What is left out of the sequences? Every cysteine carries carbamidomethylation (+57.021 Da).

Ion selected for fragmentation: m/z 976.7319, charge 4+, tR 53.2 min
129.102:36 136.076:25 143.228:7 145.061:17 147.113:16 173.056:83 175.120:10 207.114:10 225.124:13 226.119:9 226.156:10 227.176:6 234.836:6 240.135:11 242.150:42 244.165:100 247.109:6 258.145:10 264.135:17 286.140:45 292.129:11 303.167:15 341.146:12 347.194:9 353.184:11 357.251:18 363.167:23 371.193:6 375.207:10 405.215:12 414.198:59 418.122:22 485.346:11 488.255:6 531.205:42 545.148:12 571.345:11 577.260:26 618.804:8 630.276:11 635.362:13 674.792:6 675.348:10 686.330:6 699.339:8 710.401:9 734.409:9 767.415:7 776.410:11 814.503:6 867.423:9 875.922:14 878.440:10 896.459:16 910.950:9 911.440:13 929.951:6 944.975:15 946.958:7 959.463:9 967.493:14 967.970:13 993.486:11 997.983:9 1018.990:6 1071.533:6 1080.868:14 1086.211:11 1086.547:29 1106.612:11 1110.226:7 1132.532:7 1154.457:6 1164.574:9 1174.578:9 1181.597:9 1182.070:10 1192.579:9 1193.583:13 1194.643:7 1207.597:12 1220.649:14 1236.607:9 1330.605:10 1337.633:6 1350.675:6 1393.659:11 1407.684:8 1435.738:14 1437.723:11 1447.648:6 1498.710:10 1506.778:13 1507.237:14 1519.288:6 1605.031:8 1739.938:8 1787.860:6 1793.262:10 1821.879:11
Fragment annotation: y2 244.165, b1 173.056, b3 414.198, b2 286.140, y1-18 129.102, y29(3+) iso1 1086.547, b4 577.260, imm Y 136.076, internal QYA 363.167, y3 357.251, a1 145.061, y1 147.113, y10 1220.649, b15-18(2+) 875.922, y12 1435.738, y13 1506.778, internal PQD 341.146, internal IQY 405.215, y4 485.346, b32-18(2+) 1821.879, y29(3+) 1086.211, y9 1106.612, a2 258.145, y2-18 226.156, y22-18(2+) 1236.607, internal PLSFHK 710.401, y16(2+) 910.950, b12-17(2+) 699.339, y7 814.503
Peptide matches: {"[+43.0058]-EIQYAPLSFHKGEPQDLSGQEATNNEYSEIKIPK": "high, 90%"}
Molecular formula: C172H263N45O59; Explained intensity: 47%; Bonds covered: 15 of 33; Source protein: Sialic acid-binding Ig-like lectin 7 (SIGLEC7, Q9Y286); Location: 434-467; Protein's organism: Homo sapiens; Observed mass: 3902.898 Da

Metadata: Material from Homo sapiens was analysed. Conditions of this sample: clinical group: histologically normal; time: adult; material: natural killer cells; extract: basic reversed-phase peptide fractionation; method: basic reversed-phase fractionation, LTQ Orbitrap Elite; fraction: 09. Protease: trypsin. Fragmentation by HCD.